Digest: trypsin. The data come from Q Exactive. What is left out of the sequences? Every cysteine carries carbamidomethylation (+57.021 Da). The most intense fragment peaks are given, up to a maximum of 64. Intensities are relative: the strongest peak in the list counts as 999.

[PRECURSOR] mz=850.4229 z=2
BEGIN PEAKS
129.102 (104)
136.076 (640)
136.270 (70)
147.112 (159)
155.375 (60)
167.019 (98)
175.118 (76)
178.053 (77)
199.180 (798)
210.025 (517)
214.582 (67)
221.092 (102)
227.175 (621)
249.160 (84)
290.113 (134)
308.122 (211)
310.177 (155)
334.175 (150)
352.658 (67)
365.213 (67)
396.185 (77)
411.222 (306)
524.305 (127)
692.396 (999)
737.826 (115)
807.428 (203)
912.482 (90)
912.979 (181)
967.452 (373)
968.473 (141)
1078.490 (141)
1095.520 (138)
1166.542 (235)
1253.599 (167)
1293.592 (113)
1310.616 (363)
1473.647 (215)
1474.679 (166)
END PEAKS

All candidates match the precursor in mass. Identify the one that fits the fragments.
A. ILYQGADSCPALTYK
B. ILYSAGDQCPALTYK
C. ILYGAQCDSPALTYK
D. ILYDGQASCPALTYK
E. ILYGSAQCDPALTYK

Select E (ILYGSAQCDPALTYK).

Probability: 99%
Fragment ions:
* 129.102 = y1-18
* 136.076 = imm. Y
* 147.112 = y1
* 199.180 = a2
* 221.092 = int YG
* 227.175 = b2
* 290.113 = int YGS-18
* 308.122 = int YGS
* 310.177 = y2
* 334.175 = int LYG
* 411.222 = y3
* 524.305 = y4
* 692.396 = y6
* 807.428 = y7
* 967.452 = y8
* 1078.490 = y9-17
* 1095.520 = y9
* 1166.542 = y10
* 1253.599 = y11
* 1293.592 = y12-17
* 1310.616 = y12
* 1473.647 = y13